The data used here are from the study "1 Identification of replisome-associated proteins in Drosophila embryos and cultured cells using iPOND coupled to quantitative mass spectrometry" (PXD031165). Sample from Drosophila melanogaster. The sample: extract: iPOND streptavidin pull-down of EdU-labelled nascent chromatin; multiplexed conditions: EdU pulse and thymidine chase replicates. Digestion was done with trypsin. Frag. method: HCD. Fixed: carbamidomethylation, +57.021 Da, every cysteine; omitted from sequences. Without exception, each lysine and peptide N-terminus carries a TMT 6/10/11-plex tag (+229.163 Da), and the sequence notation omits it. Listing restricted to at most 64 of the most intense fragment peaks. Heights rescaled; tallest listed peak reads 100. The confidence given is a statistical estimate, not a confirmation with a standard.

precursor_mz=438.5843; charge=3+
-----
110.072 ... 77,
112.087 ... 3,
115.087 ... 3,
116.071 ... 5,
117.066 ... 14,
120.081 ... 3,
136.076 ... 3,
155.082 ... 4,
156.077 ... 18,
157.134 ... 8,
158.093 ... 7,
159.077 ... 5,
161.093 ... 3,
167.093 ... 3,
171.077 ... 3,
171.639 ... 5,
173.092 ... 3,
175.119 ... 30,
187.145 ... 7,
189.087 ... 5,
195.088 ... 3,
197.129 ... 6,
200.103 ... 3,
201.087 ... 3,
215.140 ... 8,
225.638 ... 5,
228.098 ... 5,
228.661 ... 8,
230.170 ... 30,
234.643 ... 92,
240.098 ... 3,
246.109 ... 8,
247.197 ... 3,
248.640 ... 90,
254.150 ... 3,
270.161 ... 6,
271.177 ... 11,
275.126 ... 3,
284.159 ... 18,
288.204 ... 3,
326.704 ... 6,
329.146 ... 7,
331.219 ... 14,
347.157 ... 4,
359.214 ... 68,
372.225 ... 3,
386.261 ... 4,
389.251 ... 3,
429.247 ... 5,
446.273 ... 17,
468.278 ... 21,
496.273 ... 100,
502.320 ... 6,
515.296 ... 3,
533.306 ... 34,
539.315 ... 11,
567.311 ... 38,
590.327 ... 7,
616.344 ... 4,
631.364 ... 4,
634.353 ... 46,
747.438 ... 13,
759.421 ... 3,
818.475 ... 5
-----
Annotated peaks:
  175.119 y1
  288.204 y2
  389.251 y3
  446.273 y4
  533.306 y5
  634.353 y6
  747.438 y7
  818.475 y8
  359.214 b1
  496.273 b2
  248.640 b2++
  567.311 b3
  284.159 b3++
  158.093 y1-NH3
  271.177 y2-NH3
  372.225 y3-NH3
  429.247 y4-NH3
  515.296 y5-H2O
  616.344 y6-H2O
  331.219 a1
  468.278 a2
  539.315 a3
  159.077 int. GT
  161.093 int. TS-CO
  171.077 int. TS-H2O
  187.145 int. LT-CO
  189.087 int. TS
  197.129 int. LT-H2O
  215.140 int. LT
  228.098 int. TSG-H2O
  246.109 int. TSG
  347.157 int. TSGT
  110.072 imm H
  112.087 imm R-NH3
  230.170 whole tag
Potential peptides:
- EHALTSGTIR: 0.99
PTMs: only the fixed ones | Formula: C53[13C]4H97N16[15N]O18 | Precursor mass error: +0.7 ppm | Explained intensity: 75% | Bond coverage: 9 of 9 | Species: Drosophila melanogaster | Residues whose order the peaks leave open: none